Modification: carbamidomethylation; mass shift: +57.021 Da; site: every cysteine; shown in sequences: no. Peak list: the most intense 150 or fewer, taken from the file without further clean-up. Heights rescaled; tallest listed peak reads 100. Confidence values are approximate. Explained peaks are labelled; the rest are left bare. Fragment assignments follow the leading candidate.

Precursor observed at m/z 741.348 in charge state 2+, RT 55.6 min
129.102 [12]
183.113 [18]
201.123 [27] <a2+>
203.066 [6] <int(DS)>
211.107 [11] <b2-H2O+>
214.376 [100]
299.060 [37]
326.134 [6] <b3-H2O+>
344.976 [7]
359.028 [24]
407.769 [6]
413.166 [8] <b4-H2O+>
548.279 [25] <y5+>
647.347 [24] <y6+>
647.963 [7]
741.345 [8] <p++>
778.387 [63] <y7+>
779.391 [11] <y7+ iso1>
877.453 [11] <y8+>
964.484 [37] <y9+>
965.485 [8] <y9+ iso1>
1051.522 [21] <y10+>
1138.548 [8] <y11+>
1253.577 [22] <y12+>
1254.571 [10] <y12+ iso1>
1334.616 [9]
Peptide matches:
1) EVDSSSVMVNASTR - 0.99
Modified residues: none; Molecular formula: C58H100N18O25S; Calculated monoisotopic mass: 1480.6828 Da; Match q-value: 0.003; Residues whose order the peaks leave open: E1-V2, N10-R14

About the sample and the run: Enzyme: trypsin.